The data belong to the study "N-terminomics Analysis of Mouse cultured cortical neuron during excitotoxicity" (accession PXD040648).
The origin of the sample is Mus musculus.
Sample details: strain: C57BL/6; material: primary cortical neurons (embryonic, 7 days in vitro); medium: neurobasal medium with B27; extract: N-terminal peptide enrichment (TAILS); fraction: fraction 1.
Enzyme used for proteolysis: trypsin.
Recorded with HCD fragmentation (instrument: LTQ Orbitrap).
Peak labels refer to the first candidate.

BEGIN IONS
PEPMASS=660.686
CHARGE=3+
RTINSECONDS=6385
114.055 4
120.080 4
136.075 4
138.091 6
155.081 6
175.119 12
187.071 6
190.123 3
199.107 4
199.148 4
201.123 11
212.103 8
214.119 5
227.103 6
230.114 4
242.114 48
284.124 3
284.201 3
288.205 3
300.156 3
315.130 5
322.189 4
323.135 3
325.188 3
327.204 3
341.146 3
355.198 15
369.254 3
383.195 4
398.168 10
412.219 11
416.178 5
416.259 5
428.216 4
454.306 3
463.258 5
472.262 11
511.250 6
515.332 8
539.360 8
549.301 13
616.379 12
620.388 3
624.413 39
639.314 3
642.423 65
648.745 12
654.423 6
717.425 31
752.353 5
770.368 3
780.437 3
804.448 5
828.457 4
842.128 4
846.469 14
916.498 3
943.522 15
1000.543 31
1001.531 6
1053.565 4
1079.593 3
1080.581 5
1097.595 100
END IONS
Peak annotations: 175.119: y1 +R, 288.205: y2 +I, 416.259: y3 +Q, 515.332: y4 +V, 616.379: y5 +T, 717.425: y6 +T, 846.469: y7 +E, 943.522: y8 +P, 472.262: y8 2+, 1000.543: y9 +G, 1097.595: y10 +P, 549.301: y10 2+, 114.055: b1 +[+42.0106]-A, 242.114: b2 +Q, 355.198: b3 +L, 412.219: b4 +G, 770.368: b7 +EQT, 828.457: y7-H2O, 463.258: y8-H2O 2+, 1079.593: y10-H2O, 752.353: b7-H2O, 214.119: a2, 327.204: a3, 155.081: int. PG, 187.071: int. GE, 199.107: int. PE-CO, 201.123: int. TV, 212.103: int. QT-H2O, 227.103: int. PE, 230.114: int. QT, 284.124: int. GPE, 300.156: int. LGE, 315.130: int. GEQ, 416.178: int. GEQT, 428.216: int. QLGE
Peptide: [+42.0106]-AQLGEQTLPGPETTVQIR
Certainty: near certain, 99%
Other candidates: none found
PTMs: acetylation on the N-terminus | Molecular formula: C85H142N24O30 | Matched intensity: 65% | Bonds covered: 15 of 17 | Protein match: La-related protein 6 (Larp6, Q8BN59) | Residues the ladder does not order: E5-T7